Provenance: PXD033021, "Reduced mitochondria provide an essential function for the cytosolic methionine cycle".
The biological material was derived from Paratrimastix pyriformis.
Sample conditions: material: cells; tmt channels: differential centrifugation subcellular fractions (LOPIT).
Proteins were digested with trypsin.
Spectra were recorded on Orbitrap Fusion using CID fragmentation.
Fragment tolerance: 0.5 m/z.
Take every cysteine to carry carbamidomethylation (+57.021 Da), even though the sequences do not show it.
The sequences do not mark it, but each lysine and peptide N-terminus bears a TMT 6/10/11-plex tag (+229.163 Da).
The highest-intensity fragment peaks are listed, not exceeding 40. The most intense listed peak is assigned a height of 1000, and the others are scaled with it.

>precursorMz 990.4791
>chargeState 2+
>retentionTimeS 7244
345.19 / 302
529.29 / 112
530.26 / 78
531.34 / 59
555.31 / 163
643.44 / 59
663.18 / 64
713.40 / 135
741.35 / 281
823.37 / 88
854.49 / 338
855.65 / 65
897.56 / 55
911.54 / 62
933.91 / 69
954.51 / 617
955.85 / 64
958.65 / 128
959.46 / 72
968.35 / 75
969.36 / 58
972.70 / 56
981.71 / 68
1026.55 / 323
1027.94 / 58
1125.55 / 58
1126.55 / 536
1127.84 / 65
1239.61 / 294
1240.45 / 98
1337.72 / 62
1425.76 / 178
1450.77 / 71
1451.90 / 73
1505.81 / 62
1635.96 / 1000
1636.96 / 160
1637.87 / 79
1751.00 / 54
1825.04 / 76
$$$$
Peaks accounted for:
b1 345.19
b3 555.31
y7 663.18
a4 or y13 2+ 713.40
b4 741.35
y8 823.37
b5 854.49
b5 isotope 855.65
b6 911.54
y9 954.51
parent-H2O 2+ 981.71
b7 1026.55
y11 1126.55
y12 1239.61
y12 isotope 1240.45
y13 1425.76
b11 1505.81
y15 1635.96
y15 isotope 1636.96
Assignment: DPLWLGDMCSTAATGR (prob. 0.99)
Chemical formula: C81[13C]4H135N22[15N]O27S2 | Mass error: -0.4 ppm | Measured neutral mass: 1978.944 Da